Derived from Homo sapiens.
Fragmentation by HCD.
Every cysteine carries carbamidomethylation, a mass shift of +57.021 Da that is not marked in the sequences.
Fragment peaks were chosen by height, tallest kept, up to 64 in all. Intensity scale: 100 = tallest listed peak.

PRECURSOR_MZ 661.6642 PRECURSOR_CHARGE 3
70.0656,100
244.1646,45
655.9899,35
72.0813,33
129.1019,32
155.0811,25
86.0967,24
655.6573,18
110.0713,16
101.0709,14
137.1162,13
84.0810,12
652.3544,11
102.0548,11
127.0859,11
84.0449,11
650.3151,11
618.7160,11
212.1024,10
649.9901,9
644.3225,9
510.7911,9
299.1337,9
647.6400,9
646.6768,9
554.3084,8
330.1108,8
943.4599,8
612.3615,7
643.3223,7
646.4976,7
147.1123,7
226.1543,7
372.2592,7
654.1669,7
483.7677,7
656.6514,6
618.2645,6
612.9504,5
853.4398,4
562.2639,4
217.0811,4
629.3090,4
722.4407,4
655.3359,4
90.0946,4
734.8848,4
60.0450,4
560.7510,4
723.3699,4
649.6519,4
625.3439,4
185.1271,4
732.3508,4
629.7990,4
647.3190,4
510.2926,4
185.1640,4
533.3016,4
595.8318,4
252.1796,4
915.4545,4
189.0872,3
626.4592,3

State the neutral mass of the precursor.
Evaluating 3 × (m/z − 1.00728) gives 1981.971 Da.

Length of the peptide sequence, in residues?
Peptide length = 19 residues.

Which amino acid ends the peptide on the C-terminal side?
Lysine (K)

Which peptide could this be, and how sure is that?
PGGSSETSSQVLENHTKPK
Estimated confidence: 99%

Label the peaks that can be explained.
70.07 = imm(P); 244.16 = y2+; 655.99 = p-NH3+++; 72.08 = imm(V); 129.10 = y1-H2O+; 155.08 = b2+; 86.10 = imm(L/I); 655.66 = p-H2O+++; 110.07 = imm(H); 101.07 = imm(Q); 84.08 = imm(K-NH3); 102.05 = imm(E); 127.09 = a2+; 84.04 = imm(E-H2O); 212.10 = b3+; 299.13 = b4+; 943.46 = y18++; 147.11 = y1+; 226.15 = y2-H2O+; 372.26 = y3+; 483.77 = y8++; 217.08 = SE internal; 629.31 = y18+++; 734.88 = y13++; 60.05 = imm(S); 533.30 = y9++; 189.09 = TS internal